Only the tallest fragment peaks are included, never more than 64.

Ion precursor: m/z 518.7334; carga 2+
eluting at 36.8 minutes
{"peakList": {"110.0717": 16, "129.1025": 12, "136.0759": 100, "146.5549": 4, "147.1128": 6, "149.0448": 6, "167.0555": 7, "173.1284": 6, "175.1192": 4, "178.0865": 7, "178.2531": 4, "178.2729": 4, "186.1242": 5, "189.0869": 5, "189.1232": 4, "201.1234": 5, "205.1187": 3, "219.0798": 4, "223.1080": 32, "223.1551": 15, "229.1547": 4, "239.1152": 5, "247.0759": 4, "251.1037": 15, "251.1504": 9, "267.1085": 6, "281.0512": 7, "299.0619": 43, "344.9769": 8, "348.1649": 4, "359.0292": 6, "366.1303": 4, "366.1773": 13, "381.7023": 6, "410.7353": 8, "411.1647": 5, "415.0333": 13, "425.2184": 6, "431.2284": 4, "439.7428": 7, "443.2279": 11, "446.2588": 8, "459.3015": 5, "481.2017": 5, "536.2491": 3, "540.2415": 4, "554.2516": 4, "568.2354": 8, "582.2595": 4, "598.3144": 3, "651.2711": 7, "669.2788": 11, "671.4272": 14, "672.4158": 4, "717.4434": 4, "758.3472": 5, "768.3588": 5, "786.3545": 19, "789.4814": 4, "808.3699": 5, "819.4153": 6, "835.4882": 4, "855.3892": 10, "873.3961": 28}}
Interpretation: YSDVEHTSV (prob. 99%)
Molecular formula: C44H65N11O18; Share of listed intensity explained: 44%; Cleavages seen: 5 of 8; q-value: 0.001; Protein's organism: Homo sapiens; Measured neutral mass: 1035.452 Da; Residues whose order the peaks leave open: V4-E5, H6-T7, S8-V9
What each peak is:
136.0759 → Y immonium
223.1080 → a(2)+
873.3961 → y(8)+
110.0717 → H immonium
251.1037 → b(2)+
366.1773 → internal VEH
443.2279 → y(4)+
855.3892 → y(8)-H2O+
267.1085 → internal EH
425.2184 → y(4)-H2O+
239.1152 → internal HT
189.0869 → internal TS
768.3588 → y(7)-H2O+
481.2017 → internal DVEH
366.1303 → b(3)+
348.1649 → internal VEH-H2O
205.1187 → y(2)+

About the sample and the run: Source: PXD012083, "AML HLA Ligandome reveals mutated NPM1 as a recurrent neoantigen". The biological material was derived from Homo sapiens. Conditions of this sample: clinical group: acute myeloid leukemia; extract: HLA-bound peptides (immunoprecipitation). Sample preparation did not include digestion with a protease. Fragmentation used: HCD.